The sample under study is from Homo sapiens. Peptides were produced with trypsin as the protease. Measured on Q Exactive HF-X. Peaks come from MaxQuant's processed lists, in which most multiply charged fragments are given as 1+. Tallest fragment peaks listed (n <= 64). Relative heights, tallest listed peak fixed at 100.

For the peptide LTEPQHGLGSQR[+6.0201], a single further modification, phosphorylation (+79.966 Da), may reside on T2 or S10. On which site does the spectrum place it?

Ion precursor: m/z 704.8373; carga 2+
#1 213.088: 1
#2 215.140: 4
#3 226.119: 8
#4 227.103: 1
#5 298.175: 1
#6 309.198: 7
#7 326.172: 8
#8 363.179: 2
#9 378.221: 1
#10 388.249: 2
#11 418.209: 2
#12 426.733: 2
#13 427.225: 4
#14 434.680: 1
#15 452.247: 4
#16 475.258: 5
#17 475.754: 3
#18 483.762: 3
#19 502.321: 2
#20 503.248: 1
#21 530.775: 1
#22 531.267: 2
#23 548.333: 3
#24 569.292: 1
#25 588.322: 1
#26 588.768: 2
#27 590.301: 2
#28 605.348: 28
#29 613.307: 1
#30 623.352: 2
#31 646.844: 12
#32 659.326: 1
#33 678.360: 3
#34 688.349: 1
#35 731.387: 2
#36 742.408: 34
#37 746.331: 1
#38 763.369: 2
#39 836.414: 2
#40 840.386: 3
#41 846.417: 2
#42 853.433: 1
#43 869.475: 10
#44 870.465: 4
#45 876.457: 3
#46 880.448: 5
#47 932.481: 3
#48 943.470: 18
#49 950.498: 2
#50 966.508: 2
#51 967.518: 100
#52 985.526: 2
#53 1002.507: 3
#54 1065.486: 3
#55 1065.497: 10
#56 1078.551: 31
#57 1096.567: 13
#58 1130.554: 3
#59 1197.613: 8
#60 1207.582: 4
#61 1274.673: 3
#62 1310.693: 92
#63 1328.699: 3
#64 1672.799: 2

So it is S10: LTEPQHGLGS[+79.9663]QR[+6.0201]. Fits S10, not T2: b2 at 215.140, y7 at 840.386 and y9 at 1065.497.

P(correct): 99%
Peak assignments: 967.518 y9-H3PO4, 742.408 y7-H3PO4, 605.348 y6-H3PO4, 1096.567 y10-H3PO4, 1065.497 y9, 326.172 b3-H2O, 226.119 int. PQ, 1197.613 y11-H3PO4, 309.198 y2, 215.140 b2, 870.465 y8-H3PO4, 1002.507 b10-H3PO4, 548.333 y5-H3PO4, 840.386 y7, 1130.554 b11-H3PO4, 876.457 b8, 590.301 int. PQHGLG, 363.179 int. PQH, 588.768 y10-H2O^2, 763.369 b7, 378.221 y3-H3PO4, 569.292 b5, 227.103 int. EP, 688.349 b6-H2O